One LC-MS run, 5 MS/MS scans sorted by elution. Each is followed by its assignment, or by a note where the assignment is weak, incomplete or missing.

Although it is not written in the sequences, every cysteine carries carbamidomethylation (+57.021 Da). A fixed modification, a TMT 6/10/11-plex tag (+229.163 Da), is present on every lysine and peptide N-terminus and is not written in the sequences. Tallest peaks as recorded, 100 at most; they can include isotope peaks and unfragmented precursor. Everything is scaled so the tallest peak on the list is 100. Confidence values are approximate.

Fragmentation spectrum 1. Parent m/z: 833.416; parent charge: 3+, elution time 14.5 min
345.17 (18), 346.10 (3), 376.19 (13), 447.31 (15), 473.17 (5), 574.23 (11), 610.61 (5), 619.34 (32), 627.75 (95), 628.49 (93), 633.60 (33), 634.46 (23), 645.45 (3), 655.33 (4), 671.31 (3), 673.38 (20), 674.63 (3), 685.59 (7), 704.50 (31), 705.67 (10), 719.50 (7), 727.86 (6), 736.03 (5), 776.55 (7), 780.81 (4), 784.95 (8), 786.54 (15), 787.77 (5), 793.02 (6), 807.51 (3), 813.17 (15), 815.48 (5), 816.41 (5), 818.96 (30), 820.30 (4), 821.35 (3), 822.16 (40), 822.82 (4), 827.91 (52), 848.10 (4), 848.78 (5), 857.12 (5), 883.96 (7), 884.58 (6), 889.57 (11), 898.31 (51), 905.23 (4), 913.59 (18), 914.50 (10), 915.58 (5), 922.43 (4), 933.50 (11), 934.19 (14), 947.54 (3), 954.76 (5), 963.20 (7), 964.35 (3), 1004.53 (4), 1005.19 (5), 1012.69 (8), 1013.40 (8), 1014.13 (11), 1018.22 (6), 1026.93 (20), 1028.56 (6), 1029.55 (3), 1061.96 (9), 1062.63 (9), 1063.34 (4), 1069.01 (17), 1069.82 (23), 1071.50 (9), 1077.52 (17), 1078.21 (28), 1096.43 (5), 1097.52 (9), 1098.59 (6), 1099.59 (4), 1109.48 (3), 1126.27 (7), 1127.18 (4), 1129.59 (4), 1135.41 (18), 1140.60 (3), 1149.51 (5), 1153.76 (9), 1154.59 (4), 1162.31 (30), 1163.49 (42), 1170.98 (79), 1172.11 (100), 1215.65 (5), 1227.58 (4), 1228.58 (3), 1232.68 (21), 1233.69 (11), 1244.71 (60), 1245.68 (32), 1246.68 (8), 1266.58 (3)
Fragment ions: 376.19 y1 +K | 447.31 y2 +A | 704.50 y4 +AW | 947.54 y6 +NE | 1232.68 y9 +GNN | 736.03 y11^2 +TD[Cation:Na] | 793.02 y12^2 +N | 857.12 y13^2 +Q | 913.59 y14^2 +I | 963.20 y15^2 +V | 1077.52 y17^2 +QT | 345.17 b1 +D | 574.23 b3 +QT | 673.38 b4 +V | 786.54 b5 +I | 1028.56 b7 +QN | 1129.59 b8 +T | 1266.58 b9 +D[Cation:Na] | 898.31 b14^2 | 933.50 b15^2 +A | 1026.93 b16^2 +W | 1061.96 b17^2 +A | 815.48 y5-H2O | 633.60 y3 or b9^2 | 705.67 y4 isotope | 1029.55 b7 isotope | 1233.69 y9 isotope
Candidate sequences: {"DQTVIQNTDGNNNEAWAK, carrying a sodium ion in place of a proton (+21.982 Da) at an undetermined site": "90%"}

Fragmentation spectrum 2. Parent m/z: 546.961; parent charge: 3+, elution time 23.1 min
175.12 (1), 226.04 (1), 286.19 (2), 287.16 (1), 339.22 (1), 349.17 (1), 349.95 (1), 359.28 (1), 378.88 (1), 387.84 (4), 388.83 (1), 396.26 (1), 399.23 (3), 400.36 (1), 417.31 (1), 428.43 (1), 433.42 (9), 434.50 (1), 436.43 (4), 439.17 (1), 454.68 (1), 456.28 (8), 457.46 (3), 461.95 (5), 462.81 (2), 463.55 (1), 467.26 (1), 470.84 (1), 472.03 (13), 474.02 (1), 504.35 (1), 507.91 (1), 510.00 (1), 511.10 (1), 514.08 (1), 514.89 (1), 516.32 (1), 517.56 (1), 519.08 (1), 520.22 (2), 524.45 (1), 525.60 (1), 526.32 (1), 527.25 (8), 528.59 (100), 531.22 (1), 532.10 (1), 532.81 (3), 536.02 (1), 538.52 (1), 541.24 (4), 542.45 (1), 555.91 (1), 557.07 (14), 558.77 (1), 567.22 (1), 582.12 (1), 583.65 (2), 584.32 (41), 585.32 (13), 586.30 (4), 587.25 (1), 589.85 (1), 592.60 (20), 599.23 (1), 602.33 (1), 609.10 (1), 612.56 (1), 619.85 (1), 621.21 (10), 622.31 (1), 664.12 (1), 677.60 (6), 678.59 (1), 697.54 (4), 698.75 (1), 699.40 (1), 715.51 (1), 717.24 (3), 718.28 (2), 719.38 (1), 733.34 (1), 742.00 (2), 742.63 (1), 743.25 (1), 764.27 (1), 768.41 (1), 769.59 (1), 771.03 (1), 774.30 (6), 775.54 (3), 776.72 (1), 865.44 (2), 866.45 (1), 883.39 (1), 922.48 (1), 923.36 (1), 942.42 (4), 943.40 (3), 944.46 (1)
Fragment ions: 286.19 y2 +E[Dehydrated]R | 399.23 y3 +I | 456.28 y4 +G | 527.25 y5 +A | 584.32 y6 +G | 433.42 y9^2 +PAL | 461.95 y10^2 +G | 717.24 b5 | 774.30 b6 +G | 436.43 b7^2 +P | 942.42 b8 +A | 472.03 b8^2 | 528.59 b9^2 +L | 557.07 b10^2 +G | 592.60 b11^2 +A | 621.21 b12^2 +G | 677.60 b13^2 +I | 400.36 y3 isotope | 457.46 y4 isotope | 585.32 y6 isotope
Candidate sequences: {"MGPAMGPALGAGIE[Dehydrated]R": "85%", "another sequence or form": "15%"}
Chemical formula: C68[13C]4H120N19[15N]O19S2; Calculated mass: 1637.8585 Da; Backbone bonds with an ion: 9 of 14

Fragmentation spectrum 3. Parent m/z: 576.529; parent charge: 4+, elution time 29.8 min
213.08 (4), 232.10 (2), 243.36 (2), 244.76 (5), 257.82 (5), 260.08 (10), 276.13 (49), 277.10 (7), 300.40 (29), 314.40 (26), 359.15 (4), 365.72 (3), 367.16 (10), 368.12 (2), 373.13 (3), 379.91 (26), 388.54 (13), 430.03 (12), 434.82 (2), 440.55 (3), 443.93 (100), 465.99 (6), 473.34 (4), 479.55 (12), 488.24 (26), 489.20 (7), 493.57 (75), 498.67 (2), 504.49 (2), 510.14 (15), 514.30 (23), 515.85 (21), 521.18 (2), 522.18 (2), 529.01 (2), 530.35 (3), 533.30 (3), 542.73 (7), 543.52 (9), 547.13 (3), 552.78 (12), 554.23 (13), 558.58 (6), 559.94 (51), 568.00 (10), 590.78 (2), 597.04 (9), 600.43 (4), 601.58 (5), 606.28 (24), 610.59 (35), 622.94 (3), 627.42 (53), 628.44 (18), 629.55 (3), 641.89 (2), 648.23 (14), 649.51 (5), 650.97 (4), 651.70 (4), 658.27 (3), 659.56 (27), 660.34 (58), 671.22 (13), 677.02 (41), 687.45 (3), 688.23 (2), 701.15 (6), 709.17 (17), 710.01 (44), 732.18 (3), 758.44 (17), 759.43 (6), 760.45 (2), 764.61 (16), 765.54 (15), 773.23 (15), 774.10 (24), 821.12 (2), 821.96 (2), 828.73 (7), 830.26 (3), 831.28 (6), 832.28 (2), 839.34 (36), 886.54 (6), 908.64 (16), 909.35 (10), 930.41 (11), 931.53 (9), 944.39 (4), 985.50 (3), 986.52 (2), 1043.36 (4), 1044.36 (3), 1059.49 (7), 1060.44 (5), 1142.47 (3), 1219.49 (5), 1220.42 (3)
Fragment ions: 276.13 y2 +TR | 488.24 y4 +PD | 648.23 y5 +C | 930.41 y8 +AT[Dehydrated]Q | 1059.49 y9 +E | 530.35 y9^2 | 1219.49 y10 +C | 610.59 y10^2 | 709.17 y12^2 +VV | 773.23 y13^2 +Q | 839.34 y14^2 +M | 367.16 b1 +H | 514.30 b2 +F | 627.42 b3 +I | 314.40 b3^2 | 758.44 b4 +M | 379.91 b4^2 | 443.93 b5^2 +Q | 985.50 b6 +V | 493.57 b6^2 | 622.94 b8^2 +VC | 687.45 b9^2 +E | 764.61 b11^2 +AT[Dehydrated] | 908.64 b13^2 +QC | 368.12 b1 isotope | 489.20 y4 isotope | 628.44 b3 isotope | 759.43 b4 isotope | 931.53 y8 isotope | 986.52 b6 isotope | 1060.44 y9 isotope | 1220.42 y10 isotope
Candidate sequences: {"HFIMQVVCEAT[Dehydrated]QCPDTR": "85%", "another sequence or form": "15%"}
Chemical formula: C95[13C]4H156N27[15N]O29S3; Calculated mass: 2302.0860 Da; Backbone bonds with an ion: 13 of 16

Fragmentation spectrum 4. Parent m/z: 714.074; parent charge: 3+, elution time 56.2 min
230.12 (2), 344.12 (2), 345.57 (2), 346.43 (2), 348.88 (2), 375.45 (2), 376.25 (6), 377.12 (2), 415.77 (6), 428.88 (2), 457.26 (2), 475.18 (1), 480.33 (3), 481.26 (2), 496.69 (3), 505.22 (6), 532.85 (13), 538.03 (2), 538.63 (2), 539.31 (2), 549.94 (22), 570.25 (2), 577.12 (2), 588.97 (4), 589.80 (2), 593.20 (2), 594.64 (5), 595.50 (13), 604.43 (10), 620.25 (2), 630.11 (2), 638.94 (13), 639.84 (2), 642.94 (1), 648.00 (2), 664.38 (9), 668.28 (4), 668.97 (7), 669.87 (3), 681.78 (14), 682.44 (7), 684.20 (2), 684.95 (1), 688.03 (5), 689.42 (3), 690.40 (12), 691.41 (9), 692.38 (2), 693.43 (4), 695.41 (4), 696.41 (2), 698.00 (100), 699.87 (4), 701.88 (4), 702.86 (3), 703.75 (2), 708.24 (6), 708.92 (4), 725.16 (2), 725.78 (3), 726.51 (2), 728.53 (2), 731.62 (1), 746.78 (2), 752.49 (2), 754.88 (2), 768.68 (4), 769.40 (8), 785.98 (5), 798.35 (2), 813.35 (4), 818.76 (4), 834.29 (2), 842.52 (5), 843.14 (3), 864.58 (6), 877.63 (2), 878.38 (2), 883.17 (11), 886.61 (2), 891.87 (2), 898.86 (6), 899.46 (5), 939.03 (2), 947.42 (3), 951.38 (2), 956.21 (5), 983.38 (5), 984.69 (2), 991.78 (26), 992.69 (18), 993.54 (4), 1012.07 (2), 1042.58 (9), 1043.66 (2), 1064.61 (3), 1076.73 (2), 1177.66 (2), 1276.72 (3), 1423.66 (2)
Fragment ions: 376.25 y1 +K | 505.22 y2 +E | 604.43 y3 +V | 864.58 y5 +FI | 1076.73 y7 +IV | 664.38 y9^2 +ND[Cation:Na] | 785.98 y11^2 +NE | 842.52 y12^2 +L | 457.26 b2 +NI | 570.25 b3 +L | 813.35 b5 +NE | 1064.61 b7 +ND[Cation:Na] | 532.85 b7^2 | 1177.66 b8 +I | 1276.72 b9 +V | 638.94 b9^2 | 883.17 b13^2 | 377.12 y1 isotope
Candidate sequences: {"NILNENDIVFIVEK + a sodium ion in place of a proton (+21.982 Da) (site open)": "40%", "another sequence or form": "60%"}

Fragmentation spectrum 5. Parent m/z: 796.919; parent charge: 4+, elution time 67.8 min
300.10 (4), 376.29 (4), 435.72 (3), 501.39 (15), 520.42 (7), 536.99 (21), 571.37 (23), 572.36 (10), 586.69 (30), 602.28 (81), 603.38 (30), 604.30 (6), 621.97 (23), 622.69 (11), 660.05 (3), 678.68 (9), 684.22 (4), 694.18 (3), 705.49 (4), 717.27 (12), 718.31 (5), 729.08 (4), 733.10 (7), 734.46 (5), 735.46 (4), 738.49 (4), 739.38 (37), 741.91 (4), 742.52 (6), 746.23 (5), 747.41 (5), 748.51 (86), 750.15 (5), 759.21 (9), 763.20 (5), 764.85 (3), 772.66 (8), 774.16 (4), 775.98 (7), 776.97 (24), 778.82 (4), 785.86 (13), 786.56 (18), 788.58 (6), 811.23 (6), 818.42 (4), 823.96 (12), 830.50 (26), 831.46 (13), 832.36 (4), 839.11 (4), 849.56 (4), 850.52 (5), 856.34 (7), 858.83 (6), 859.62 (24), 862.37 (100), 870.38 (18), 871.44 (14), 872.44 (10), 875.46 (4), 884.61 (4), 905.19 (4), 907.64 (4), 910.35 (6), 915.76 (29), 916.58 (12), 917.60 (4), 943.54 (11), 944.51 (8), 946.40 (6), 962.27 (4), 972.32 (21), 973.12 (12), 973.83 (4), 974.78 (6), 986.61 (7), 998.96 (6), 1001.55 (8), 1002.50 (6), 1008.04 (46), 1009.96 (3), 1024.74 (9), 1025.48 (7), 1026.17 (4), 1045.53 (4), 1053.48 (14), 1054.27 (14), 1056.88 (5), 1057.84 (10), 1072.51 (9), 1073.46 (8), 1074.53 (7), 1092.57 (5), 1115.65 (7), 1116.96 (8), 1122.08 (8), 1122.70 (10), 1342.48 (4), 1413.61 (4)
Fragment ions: 602.28 y6 | 717.27 y7 +D | 830.50 y8 +I | 943.54 y9 +I | 858.83 y17^2 | 915.76 y18^2 +L | 972.32 y19^2 +L | 1092.57 y22^2 +AVA | 772.66 y23^3 +M | 571.37 b3 +DLL | 870.38 b6 +PSD | 1001.55 b7 +M | 501.39 b7^2 | 1072.51 b8 +A | 621.97 b10^2 +VA | 1024.74 b18^2 | 1053.48 b19^2 +G | 739.38 y15-H2O^2 or y15-NH3^2 | 572.36 b3 isotope | 603.38 y6 isotope | 718.31 y7 isotope | 831.46 y8 isotope | 944.51 y9 isotope | 1002.50 b7 isotope | 1073.46 b8 isotope
Candidate sequences: {"DLLPSDMAVALLEAQAGTGHIIDPATSAR + a sodium ion in place of a proton (+21.982 Da) (site open)": "90%"}

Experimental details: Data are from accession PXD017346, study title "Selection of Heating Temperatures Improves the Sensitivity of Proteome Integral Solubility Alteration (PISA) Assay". Source species: Homo sapiens. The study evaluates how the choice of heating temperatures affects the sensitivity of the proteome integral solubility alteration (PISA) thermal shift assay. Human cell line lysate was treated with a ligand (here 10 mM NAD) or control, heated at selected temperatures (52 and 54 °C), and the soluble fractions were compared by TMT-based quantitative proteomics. Sample details: material: cell line lysate. Digest: trypsin. How were the spectra acquired? On Orbitrap Fusion, using CID. Fragment m/z values are accurate only to about 0.5.